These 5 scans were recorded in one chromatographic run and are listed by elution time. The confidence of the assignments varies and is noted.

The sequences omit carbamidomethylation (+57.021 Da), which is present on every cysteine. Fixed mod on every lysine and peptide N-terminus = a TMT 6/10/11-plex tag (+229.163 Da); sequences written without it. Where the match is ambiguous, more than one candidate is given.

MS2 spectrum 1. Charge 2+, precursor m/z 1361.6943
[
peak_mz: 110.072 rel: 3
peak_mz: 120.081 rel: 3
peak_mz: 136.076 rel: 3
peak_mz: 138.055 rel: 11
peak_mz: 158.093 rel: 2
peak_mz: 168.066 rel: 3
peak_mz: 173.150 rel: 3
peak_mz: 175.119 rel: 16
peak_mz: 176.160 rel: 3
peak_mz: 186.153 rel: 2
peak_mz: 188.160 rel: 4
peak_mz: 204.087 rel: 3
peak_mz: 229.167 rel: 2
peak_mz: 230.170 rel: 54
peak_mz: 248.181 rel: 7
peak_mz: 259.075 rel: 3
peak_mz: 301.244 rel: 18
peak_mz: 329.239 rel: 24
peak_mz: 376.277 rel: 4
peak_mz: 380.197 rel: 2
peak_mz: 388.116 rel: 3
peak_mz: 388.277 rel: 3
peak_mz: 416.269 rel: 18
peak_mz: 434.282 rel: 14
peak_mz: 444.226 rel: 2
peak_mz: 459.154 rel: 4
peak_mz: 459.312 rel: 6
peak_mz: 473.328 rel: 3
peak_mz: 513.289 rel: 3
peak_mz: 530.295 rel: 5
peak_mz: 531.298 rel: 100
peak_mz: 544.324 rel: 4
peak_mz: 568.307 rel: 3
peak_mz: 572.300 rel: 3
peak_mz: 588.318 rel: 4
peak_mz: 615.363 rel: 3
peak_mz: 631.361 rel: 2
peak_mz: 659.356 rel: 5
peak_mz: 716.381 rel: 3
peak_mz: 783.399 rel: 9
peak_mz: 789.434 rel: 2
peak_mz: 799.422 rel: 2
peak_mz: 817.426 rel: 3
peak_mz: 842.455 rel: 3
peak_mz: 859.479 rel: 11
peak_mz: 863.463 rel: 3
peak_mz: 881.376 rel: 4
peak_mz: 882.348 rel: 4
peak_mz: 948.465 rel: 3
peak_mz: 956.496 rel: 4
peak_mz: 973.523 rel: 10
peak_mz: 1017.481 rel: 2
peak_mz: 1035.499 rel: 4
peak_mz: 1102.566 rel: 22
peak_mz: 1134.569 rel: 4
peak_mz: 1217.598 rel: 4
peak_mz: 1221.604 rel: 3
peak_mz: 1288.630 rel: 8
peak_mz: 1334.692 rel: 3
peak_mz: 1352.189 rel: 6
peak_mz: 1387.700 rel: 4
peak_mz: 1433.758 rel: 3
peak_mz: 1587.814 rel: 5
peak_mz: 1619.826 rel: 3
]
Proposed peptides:
1. VSN(deam)GAGTMSVSLVADENPFAQGALR isolated at M+1: 90%
PTMs: deamidation on N3
Observed mass: 2721.374 Da (M+1 peak)
Peaks accounted for: 120.081 is imm F | 158.093 is y1-NH3 | 175.119 is y1 | 230.170 is whole tag | 301.244 is a1 | 329.239 is b1 | 388.277 is a2 | 416.269 is b2 | 444.226 is PFAQ internal | 513.289 is b3-H2O | 531.298 is b3 | 544.324 is y5 | 588.318 is b4 | 615.363 is y6 | 631.361 is a5 | 659.356 is b5 | 716.381 is b6 | 789.434 is a7 | 799.422 is b7-H2O | 817.426 is b7 | 842.455 is y8-NH3 | 859.479 is y8 | 948.465 is b8 | 956.496 is y9-NH3 | 973.523 is y9 | 1017.481 is b9-H2O | 1035.499 is b9 | 1102.566 is y10 | 1134.569 is b10 | 1217.598 is y11 | 1221.604 is b11 | 1288.630 is y12 | 1334.692 is b12 | 1352.189 is precursor-H2O++ | 1387.700 is y13 | 1433.758 is b13 | 1587.814 is y15 | 1619.826 is b15

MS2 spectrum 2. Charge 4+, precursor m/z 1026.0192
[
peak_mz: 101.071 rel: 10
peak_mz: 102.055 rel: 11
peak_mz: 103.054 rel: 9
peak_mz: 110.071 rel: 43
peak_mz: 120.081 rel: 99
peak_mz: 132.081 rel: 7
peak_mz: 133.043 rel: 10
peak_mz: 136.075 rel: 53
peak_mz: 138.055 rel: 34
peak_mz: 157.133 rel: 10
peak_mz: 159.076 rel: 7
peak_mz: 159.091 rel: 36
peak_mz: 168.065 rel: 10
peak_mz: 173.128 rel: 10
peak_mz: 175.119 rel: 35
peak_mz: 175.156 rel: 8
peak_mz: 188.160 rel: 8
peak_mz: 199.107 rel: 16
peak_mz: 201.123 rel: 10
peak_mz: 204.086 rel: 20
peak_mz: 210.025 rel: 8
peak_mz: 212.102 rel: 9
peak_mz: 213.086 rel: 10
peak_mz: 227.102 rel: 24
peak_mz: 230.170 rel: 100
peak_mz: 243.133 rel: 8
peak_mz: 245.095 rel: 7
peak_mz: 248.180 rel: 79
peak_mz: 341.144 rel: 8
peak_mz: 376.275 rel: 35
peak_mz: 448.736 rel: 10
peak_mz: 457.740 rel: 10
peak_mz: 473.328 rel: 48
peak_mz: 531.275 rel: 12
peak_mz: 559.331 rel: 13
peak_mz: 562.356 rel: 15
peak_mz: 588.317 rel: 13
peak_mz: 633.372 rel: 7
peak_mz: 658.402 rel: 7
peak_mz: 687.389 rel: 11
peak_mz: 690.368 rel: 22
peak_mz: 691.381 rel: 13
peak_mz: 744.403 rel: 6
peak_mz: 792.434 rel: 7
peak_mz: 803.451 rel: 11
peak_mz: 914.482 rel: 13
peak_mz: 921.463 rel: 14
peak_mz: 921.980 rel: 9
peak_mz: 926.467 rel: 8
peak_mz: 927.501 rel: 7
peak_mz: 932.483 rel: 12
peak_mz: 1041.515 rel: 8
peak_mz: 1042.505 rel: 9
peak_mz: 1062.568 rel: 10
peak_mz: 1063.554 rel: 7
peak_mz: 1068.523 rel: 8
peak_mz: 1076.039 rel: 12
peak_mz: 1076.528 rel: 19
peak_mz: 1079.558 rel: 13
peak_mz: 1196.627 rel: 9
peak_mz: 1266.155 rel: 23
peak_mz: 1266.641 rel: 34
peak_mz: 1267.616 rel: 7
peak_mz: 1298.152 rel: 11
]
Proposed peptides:
1. GTEAVGSTFLEAIPM(ox)SLPPDVEFNRPFLCILYDR isolated at M+1: 45%
2. GTEAVGSTFLEAIPM(ox)SLPPDVEFN(deam)RPFLCILYDR: 10%
3. something else: 45%
The 1 Da shift has two readings: isotope or deamidation.
Observed mass: 4100.048 Da (M+1 peak)
Peaks accounted for, assuming the first: 102.055 is imm E | 120.081 is imm F | 133.043 is imm C(cam) | 136.075 is imm Y | 175.119 is y1 | 230.170 is whole tag | 588.317 is b4 | 687.389 is b5 | 744.403 is b6 | 914.482 is b8-H2O | 921.463 is y14++ | 932.483 is b8 | 1076.039 is y17++ | 1079.558 is b9 | 1196.627 is y9 | 1298.152 is y21++

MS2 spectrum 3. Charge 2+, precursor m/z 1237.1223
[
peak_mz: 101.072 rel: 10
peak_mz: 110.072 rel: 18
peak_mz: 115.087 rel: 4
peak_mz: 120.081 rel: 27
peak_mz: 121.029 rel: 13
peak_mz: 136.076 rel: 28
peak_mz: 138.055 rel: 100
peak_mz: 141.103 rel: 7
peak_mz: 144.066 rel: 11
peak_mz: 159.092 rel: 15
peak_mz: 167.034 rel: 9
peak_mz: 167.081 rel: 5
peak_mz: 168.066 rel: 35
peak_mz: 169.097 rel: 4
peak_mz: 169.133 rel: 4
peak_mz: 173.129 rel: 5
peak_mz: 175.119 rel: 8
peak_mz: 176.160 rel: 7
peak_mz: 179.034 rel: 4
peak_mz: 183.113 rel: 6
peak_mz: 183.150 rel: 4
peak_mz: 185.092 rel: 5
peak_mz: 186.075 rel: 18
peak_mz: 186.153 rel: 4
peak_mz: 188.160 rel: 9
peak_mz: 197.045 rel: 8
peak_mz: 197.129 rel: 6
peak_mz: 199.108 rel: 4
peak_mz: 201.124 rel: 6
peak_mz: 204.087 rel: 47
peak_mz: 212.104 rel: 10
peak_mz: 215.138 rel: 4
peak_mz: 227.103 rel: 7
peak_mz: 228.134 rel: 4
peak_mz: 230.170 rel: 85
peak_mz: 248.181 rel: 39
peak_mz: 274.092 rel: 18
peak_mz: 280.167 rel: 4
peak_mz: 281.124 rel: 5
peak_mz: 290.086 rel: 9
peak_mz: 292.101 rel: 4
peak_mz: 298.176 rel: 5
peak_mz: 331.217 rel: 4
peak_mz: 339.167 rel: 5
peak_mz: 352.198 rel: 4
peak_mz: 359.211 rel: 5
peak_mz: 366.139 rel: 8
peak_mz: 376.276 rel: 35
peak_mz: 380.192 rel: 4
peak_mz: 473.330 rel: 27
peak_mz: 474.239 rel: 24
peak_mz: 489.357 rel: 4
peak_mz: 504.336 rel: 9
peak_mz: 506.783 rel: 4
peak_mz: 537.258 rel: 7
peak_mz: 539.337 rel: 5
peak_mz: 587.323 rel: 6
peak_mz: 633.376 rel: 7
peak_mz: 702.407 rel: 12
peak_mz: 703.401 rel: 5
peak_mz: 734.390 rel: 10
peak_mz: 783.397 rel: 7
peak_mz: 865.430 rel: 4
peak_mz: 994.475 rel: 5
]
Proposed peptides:
1. EDIFMETLSDIMDYYK isolated at M+2: 99%
PTMs: only the fixed ones
Observed mass: 2472.230 Da (M+2 peak)
Peaks accounted for: 120.081 is imm F | 136.076 is imm Y | 230.170 is whole tag | 331.217 is a1 | 359.211 is b1 | 376.276 is y1 | 474.239 is b2 | 539.337 is y2 | 587.323 is b3 | 702.407 is y3 | 734.390 is b4 | 865.430 is b5 | 994.475 is b6

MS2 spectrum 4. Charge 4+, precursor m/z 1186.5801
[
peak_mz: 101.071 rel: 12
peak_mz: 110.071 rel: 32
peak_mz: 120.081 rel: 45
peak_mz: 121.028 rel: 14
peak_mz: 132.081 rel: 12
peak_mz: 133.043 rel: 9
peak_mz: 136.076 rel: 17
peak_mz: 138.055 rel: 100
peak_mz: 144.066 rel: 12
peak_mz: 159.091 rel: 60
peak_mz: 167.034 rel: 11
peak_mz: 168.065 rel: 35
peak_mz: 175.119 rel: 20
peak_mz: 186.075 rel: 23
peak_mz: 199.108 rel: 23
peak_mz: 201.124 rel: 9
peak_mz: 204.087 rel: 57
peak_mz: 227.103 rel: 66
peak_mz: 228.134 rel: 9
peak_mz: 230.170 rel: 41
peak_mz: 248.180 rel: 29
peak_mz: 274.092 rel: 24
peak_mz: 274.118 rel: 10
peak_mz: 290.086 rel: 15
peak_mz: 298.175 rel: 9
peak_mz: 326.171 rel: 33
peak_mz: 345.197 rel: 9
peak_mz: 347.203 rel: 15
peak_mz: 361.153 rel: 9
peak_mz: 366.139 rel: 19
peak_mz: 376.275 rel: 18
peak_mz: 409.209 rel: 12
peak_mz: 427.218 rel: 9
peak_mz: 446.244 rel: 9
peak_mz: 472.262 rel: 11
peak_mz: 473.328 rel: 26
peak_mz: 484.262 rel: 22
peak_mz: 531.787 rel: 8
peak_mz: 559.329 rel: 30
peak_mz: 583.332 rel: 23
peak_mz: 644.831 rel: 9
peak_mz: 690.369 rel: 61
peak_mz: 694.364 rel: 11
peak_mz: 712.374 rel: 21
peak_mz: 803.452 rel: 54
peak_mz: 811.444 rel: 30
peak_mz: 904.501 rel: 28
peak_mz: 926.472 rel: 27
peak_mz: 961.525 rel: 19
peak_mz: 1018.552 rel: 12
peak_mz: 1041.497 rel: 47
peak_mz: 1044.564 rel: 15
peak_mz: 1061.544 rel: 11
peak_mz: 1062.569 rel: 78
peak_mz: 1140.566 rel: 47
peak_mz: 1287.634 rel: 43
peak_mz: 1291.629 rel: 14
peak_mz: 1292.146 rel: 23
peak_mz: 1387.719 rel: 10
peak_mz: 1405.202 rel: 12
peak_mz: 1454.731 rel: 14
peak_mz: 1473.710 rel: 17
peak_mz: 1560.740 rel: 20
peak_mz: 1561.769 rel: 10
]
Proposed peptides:
1. DTLMITGTPEVTCVVVN(deam)VGHDNPEVQFSWFVDDVEVHTAR: 40%
2. DTLMITGTPEVTCVVVNVGHDN(deam)PEVQFSWFVDDVEVHTAR: 25%
3. DTLMITGTPEVTCVVVNVGHDNPEVQFSWFVDDVEVHTAR isolated at M+1: 20%
4. something else: 15%
Observed mass: 4742.291 Da
Peaks accounted for, assuming the first: 101.071 is imm Q | 110.071 is imm H | 120.081 is imm F | 133.043 is imm C(cam) | 159.091 is imm W | 175.119 is y1 | 199.108 is TP internal | 201.124 is VT internal | 227.103 is PE internal | 228.134 is VQ internal | 230.170 is whole tag | 274.118 is SW internal | 326.171 is PEV internal | 345.197 is b1 | 347.203 is y3 | 361.153 is VTC internal | 427.218 is TPEV internal | 446.244 is b2 | 484.262 is y4 | 559.329 is b3 | 583.332 is y5 | 690.369 is b4 | 694.364 is y6-H2O | 712.374 is y6 | 803.452 is b5 | 811.444 is y7 | 904.501 is b6 | 926.472 is y8 | 961.525 is b7 | 1041.497 is y9 | 1044.564 is b8-H2O | 1062.569 is b8 | 1140.566 is y10 | 1287.634 is y11 | 1292.146 is b22++ | 1454.731 is b25++ | 1473.710 is y12 | 1560.740 is y13

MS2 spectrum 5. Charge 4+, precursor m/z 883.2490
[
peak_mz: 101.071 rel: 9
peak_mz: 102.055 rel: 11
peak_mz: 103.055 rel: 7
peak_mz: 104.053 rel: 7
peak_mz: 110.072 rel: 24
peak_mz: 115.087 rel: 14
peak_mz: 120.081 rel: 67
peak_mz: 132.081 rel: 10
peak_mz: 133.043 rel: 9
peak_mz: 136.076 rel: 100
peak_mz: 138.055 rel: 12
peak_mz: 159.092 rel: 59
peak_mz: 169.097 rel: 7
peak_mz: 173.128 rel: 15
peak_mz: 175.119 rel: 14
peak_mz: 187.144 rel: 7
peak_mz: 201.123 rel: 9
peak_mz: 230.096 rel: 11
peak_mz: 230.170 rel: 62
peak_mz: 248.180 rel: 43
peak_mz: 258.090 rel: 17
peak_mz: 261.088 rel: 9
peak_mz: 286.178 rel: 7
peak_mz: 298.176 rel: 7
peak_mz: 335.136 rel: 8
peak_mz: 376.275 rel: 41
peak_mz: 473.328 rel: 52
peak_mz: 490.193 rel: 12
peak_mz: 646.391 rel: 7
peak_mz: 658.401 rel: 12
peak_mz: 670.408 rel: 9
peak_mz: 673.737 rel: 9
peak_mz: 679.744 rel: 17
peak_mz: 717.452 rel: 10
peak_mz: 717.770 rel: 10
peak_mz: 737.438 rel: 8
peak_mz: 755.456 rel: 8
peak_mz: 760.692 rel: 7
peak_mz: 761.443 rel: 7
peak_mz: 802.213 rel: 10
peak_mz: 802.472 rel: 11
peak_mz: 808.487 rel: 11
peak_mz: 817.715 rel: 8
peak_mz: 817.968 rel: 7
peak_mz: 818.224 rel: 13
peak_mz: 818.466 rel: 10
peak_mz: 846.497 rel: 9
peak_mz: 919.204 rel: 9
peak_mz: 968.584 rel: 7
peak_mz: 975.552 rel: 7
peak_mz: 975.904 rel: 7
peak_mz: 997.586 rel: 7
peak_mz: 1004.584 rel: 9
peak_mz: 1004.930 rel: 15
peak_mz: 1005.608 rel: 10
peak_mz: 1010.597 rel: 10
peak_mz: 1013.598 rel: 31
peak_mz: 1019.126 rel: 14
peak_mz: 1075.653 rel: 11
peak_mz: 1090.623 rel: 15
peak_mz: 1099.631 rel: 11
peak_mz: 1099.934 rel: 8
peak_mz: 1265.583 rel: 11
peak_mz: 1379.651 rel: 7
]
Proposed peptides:
1. ANRPFLVLIREVALNTIIFMGRVANPCVD isolated at M+2: 25%
2. something else: 75%
Observed mass: 3528.967 Da (M+2 peak)
Peaks accounted for: 102.055 is imm E | 104.053 is imm M | 120.081 is imm F | 133.043 is imm C(cam) | 230.170 is whole tag | 286.178 is b3++ | 490.193 is y4 | 679.744 is b16+++ | 717.452 is b17+++ | 846.497 is b13-NH3++ | 968.584 is b15++ | 1010.597 is b7-NH3 | 1013.598 is b25+++ | 1019.126 is b16++ | 1075.653 is b17++ | 1265.583 is y11

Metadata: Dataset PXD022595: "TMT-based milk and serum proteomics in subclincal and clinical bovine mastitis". Sample species: Bos taurus. Experimental condition: material: serum. The protease used was trypsin. The instrument was Q Exactive.